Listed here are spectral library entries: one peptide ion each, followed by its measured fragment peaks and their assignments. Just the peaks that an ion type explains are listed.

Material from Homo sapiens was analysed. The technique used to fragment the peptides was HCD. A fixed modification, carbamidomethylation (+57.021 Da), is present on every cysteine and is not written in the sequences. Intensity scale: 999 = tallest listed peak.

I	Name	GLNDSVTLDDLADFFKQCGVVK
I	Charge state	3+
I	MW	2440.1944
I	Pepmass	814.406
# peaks
101.071 [77] "imm. Q"
120.081 [446] "imm. F"
129.102 [438] "y1-H2O"
130.086 [190] "y1-NH3"
143.118 [999] "a2"
147.113 [306] "y1"
157.133 [57] "int. LA-CO"
159.113 [89] "int. SV-CO"
171.113 [278] "b2"
173.129 [66] "y3++"
183.113 [72] "int. VT-H2O"
185.128 [67] "int. LA"
187.108 [83] "int. SV"
187.144 [348] "int. TL-CO"
197.128 [81] "int. TL-H2O"
201.123 [192] "int. VT"
202.082 [82] "int. ND-CO"
215.139 [194] "int. TL"
228.134 [75] "int. LN"
229.118 [122] "int. LD"
230.077 [369] "int. ND"
246.181 [221] "y2"
285.156 [87] "b3"
299.098 [255] "int. NDS-H2O"
300.155 [59] "int. DLA"
317.108 [69] "int. NDS"
330.166 [106] "int. TLD"
344.145 [239] "int. LDD"
400.182 [81] "b4"
402.270 [80] "y4"
415.181 [72] "int. DDLA"
445.192 [226] "int. TLDD"
562.306 [168] "y5"
673.338 [122] "y6-NH3"
690.362 [151] "y6"
763.888 [63] "y13++"
818.454 [183] "y7"
821.399 [114] "y14++"
877.944 [79] "y15++"
928.466 [155] "y16++"
965.527 [160] "y8"
1112.590 [159] "y9"
1227.621 [191] "y10"
1298.652 [185] "y11"
$$$$
Reliability: very strong, 99%

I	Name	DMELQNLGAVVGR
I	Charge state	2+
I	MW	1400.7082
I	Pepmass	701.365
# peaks
175.119 [81] "y1"
215.116 [39] "y2-NH3"
219.081 [784] "a2"
232.141 [364] "y2"
242.151 [56] "int. LQ"
247.075 [678] "b2"
331.210 [307] "y3"
376.118 [677] "b3"
430.278 [259] "y4"
489.206 [88] "b4"
501.318 [74] "y5"
558.338 [976] "y6"
671.422 [323] "y7"
785.467 [999] "y8"
896.503 [271] "y9-NH3"
913.521 [775] "y9"
1026.608 [411] "y10"
1155.646 [116] "y11"
$$$$
Reliability: very strong, 99%

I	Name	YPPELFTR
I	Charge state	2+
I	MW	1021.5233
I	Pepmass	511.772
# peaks
120.082 [13] "imm. F"
136.077 [253] "imm. Y"
158.093 [14] "y1-NH3"
175.120 [58] "y1"
199.109 [28] "int. PE-CO"
227.104 [57] "int. PE"
233.130 [254] "a2"
259.142 [14] "y2-NH3"
261.125 [88] "b2"
276.168 [13] "y2"
340.189 [34] "int. PEL"
381.713 [207] "y6++"
423.237 [32] "y3"
430.240 [586] "y7++"
503.262 [11] "precursor-NH3++"
536.323 [141] "y4"
665.365 [84] "y5"
744.409 [16] "y6-H2O"
745.394 [30] "y6-NH3"
762.419 [999] "y6"
859.472 [45] "y7"
$$$$
Reliability: very strong, 99%

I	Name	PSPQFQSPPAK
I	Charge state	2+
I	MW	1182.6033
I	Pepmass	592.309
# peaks
101.072 [17] "imm. Q"
129.102 [260] "y1-H2O"
130.086 [59] "y1-NH3"
147.113 [119] "y1"
157.097 [228] "a2"
167.082 [25] "b2-H2O"
185.092 [244] "b2"
198.123 [70] "int. PQ-CO"
218.149 [52] "y2"
226.119 [270] "int. PQ"
315.203 [75] "y3"
373.186 [48] "int. PQF"
394.246 [40] "y4-H2O"
412.256 [276] "y4"
442.733 [45] "y8-H2O++"
491.753 [108] "y9-NH3++"
499.285 [137] "y5"
500.266 [999] "y9++"
543.781 [52] "y10++"
544.284 [58] "y10++ iso1"
583.798 [17] "precursor-NH3++"
588.277 [21] "int. PQFQS"
610.312 [16] "y6-NH3"
627.342 [57] "y6"
667.318 [17] "b6-H2O"
685.334 [16] "b6"
754.348 [17] "b7-H2O"
774.413 [304] "y7"
885.444 [48] "y8-NH3"
902.468 [92] "y8"
999.526 [296] "y9"
1086.552 [59] "y10"
$$$$
Reliability: very strong, 99%